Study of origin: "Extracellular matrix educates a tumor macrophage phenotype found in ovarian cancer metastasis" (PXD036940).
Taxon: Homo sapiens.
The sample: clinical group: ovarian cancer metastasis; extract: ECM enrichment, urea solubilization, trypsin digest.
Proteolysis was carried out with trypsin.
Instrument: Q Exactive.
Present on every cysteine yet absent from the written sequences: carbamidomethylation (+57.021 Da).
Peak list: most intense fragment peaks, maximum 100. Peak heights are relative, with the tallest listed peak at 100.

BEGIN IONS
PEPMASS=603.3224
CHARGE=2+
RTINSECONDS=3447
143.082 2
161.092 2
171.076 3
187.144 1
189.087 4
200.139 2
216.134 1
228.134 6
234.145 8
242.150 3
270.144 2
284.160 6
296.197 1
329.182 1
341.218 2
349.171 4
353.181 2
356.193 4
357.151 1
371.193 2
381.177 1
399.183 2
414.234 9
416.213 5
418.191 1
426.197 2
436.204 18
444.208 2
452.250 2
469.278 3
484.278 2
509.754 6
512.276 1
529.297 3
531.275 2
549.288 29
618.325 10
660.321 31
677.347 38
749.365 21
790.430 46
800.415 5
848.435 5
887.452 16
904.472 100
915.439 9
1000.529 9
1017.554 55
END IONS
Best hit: STLNIQLSDSK
Estimated probability: 0.99
Competing matches: none in contention
Modified residues: none | Molecular formula: C50H88N14O20 | Mass error: +0.3 ppm | Matched intensity: 83% | Bonds covered: 8 of 10 | Protein match: Myosin-11 (MYH11, P35749) | Taxon: Homo sapiens | Measured neutral mass: 1204.630 Da | Order taken from the database: S1-T2, S10-K11
Peak identities: y8 904.472, y9 1017.554, y7 790.430, y6 677.347, y6-17 660.321, y5 549.288, y4 436.204, y8-17 887.452, y9-17 1000.529, y2 234.145, b3-18 284.160, LN internal 228.134, b4 416.213, y3 349.171, b2 189.087, NIQ internal 356.193, b2-18 171.076, LNIQ internal 469.278, b5 529.297, IQ internal 242.150, a2 161.092, QLSD internal 444.208, LN-28 internal 200.139, b4-17 399.183, y5-18 531.275, LNI internal 341.218, TLN internal 329.182, y4-18 418.191, b5-17 512.276, y2-18 216.134